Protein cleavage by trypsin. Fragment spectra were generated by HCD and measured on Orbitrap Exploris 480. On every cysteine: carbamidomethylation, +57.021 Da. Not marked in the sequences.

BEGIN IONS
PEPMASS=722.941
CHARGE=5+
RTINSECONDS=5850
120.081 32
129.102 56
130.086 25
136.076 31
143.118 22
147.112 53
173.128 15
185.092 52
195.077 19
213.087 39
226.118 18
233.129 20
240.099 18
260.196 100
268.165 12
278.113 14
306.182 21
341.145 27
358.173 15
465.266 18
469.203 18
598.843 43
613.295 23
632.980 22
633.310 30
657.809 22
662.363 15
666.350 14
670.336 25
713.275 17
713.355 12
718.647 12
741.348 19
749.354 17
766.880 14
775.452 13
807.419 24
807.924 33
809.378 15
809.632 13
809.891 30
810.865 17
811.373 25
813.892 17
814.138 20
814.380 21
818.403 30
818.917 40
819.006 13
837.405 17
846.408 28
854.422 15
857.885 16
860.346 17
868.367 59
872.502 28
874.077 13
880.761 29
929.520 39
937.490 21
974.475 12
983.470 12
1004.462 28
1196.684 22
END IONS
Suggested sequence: DPQQEDFLQGRMPGNPYSSNEPGIGPLMRDIK plus an aluminium ion in place of three protons (+23.958 Da), site not determined (confidence 90%)
Observed mass: 3609.669 Da
Fragment matches: y1 = 147.112 | y2 = 260.196 | y5 = 662.363 | y6 = 775.452 | y7 = 872.502 | y8 = 929.520 | y8 2+ = 465.266 | y11 = 1196.684 | y11 2+ = 598.843 | y17 3+ = 633.310 | y22 3+ = 818.403 | y23 3+ = 837.405 | b2 = 213.087 | b3 = 341.145 | b4 = 469.203 | b6 = 713.275 | b7 = 860.346 | b11 2+ = 657.809 | y1-H2O = 129.102 | y1-NH3 = 130.086 | y12-H2O 2+ = 666.350 | y14-H2O 2+ = 766.880 | b2-H2O = 195.077 | a2 = 185.092 | internal PQ = 226.118 | internal PGI = 268.165 | immonium F = 120.081 | immonium Y = 136.076